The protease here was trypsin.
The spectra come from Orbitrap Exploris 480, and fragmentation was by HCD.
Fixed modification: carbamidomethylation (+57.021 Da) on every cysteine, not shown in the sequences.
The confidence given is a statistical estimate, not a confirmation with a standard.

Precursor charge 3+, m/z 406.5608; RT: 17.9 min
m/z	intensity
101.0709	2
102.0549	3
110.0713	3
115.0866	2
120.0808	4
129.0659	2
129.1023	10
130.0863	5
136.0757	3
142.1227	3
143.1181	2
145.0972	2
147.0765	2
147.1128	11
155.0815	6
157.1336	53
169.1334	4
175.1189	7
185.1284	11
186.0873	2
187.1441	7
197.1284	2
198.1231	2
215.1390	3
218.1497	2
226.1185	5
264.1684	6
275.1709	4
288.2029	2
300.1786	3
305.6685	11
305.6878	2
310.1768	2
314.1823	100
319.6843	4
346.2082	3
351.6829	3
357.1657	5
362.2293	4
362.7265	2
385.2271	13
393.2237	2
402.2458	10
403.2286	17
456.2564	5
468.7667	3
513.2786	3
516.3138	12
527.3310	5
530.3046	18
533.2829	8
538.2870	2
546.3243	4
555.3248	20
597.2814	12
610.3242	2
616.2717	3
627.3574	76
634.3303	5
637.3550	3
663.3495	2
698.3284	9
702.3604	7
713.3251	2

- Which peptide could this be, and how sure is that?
    IREGVM(+15.99)IGAGAK [0.99]

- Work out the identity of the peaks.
  b5+ (555.3248), y5+ (403.2286), precursor-CH4SO+++ (385.2271), y6+ (516.3138), y1+ (147.1128), y1-H2O+ (129.1023), b6+ (702.3604), y1-NH3+ (130.0863), a5+ (527.3310), b4+ (456.2564), y3+ (275.1709), y4+ (346.2082), b6++ (351.6829), immonium E (102.0549), y7+ (663.3495), y2+ (218.1497)

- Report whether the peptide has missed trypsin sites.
  Number missed: 1, directly after R2.

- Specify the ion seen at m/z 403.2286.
  What appears at m/z 403.2286 is y5+, namely the last 5 residues (GAGAK), charge 1+.